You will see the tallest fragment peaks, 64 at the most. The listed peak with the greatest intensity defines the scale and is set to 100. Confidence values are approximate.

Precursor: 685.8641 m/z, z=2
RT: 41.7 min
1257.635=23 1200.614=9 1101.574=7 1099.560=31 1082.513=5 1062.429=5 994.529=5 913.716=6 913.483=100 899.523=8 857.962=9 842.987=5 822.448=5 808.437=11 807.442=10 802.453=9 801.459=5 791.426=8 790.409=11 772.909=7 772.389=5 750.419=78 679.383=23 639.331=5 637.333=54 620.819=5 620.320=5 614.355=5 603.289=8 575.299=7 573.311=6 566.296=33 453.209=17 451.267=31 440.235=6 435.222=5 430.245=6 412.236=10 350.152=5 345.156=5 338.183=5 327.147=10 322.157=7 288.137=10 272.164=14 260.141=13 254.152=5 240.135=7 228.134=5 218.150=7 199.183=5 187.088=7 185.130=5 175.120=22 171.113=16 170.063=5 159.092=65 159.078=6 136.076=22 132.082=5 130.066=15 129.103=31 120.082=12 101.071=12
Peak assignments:
136.076 → imm. Y
159.078 → internal-GT
159.092 → imm. W
171.113 → b(2)
175.120 → y(1)
185.130 → internal-LA
254.152 → b(3)-H2O
260.141 → internal-TW-CO
272.164 → b(3)
288.137 → internal-TW
322.157 → internal-WY-CO
327.147 → internal-GTW-H2O
338.183 → y(2)
345.156 → internal-GTW
350.152 → internal-WY
440.235 → b(4)-H2O
451.267 → y(3)
566.296 → y(4)
603.289 → b(5)-H2O
620.320 → y(10)-H2O 2+
620.819 → y(10)-H2O 2+ M+1
637.333 → y(5)
750.419 → y(6)
913.483 → y(7)
1099.560 → y(8)
1200.614 → y(9)
1257.635 → y(10)
Best hit: LGTWYLADLYR
Reliability: tentative
Next best: IGTWYLADLYR (tentative)

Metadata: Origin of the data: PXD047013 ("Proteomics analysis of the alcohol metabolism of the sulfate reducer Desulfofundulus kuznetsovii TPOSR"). Sample organism: Desulfofundulus sp. TPOSR. Conditions of this sample: strain: TPOSR (DSM 110707); genome: GCF_011393055.1; material: cells; treatment: lactate (20 mM) as electron donor; time: mid-exponential phase. Proteolytic enzyme: trypsin. Run on Orbitrap Exploris 480, fragmented with HCD.